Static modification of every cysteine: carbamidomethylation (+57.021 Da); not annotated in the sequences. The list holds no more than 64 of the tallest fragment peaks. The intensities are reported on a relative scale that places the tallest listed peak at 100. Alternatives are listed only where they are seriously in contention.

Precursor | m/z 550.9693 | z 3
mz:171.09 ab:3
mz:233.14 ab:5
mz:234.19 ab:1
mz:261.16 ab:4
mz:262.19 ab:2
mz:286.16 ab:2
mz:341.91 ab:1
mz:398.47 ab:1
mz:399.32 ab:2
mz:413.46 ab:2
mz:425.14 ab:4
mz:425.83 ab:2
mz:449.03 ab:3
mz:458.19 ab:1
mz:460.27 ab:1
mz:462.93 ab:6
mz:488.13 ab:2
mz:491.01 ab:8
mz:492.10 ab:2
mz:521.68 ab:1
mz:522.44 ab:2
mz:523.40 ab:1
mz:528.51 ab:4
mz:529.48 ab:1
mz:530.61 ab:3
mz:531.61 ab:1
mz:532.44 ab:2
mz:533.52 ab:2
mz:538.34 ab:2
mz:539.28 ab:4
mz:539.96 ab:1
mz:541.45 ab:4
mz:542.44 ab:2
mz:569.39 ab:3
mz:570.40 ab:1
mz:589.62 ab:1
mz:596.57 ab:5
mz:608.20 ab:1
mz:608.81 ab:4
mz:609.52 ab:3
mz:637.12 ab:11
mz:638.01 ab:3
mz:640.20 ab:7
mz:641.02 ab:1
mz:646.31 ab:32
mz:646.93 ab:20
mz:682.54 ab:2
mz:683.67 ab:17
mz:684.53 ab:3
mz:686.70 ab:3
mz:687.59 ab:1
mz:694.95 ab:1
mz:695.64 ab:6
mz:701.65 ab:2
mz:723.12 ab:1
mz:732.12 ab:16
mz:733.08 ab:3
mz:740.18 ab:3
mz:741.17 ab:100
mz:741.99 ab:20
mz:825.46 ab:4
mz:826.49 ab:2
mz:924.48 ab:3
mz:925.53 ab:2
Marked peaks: 596.57 (y10^2+), 683.67 (y12^2+ +SS), 741.17 (y13^2+ +D), 171.09 (b2 +GL), 646.31 (b12^2+), 732.12 (y13-H2O^2+)
Peptide matches:
#1 GLDSSYTLILIDGKR	0.90
Chemical formula: C73H123N19O24
Mass error: -7.7 ppm
Matched intensity: 48%
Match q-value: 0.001
Order taken from the database: G1-L2, Y6-D12, G13-R15

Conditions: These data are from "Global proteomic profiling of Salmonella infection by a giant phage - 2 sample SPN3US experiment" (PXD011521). Protease: trypsin. Instrument: LTQ Orbitrap Velos. Low-resolution MS/MS; allow 0.5 m/z on fragment masses.